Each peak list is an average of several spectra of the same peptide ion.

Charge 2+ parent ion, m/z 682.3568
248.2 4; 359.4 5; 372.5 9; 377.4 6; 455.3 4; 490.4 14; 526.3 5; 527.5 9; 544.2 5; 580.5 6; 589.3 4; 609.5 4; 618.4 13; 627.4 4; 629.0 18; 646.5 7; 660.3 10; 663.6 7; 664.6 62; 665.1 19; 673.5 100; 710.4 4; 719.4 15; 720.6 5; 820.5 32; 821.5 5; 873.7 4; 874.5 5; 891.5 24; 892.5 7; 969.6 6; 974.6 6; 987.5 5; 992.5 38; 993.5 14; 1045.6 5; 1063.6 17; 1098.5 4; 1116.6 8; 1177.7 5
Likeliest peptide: VSNATATTQLETK (almost certain, 99%)
Modifications: none | Elemental formula: C56H98N16O23 | Share of listed intensity explained: 68% | Cleavages seen: 10 of 12 | Organism: Schizosaccharomyces pombe
Ion assignments:
  248.2 y2
  377.4 y3
  490.4 y4
  618.4 y5
  719.4 y6
  820.5 y7
  891.5 y8
  992.5 y9
  1063.6 y10
  1177.7 y11
  589.3 y11^2
  544.2 b6
  987.5 b10
  1116.6 b11
  974.6 y9-18
  1045.6 y10-18
  455.3 b5-18
  526.3 b6-18
  627.4 b7-18
  969.6 b10-18
  1098.5 b11-18
  673.5 p-18^2
  720.6 y6 isotope
  821.5 y7 isotope
  892.5 y8 isotope
  993.5 y9 isotope

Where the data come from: Biological source: Schizosaccharomyces pombe. The peptide ions were fragmented by CID. MS2 resolution: low (0.5 m/z tolerance).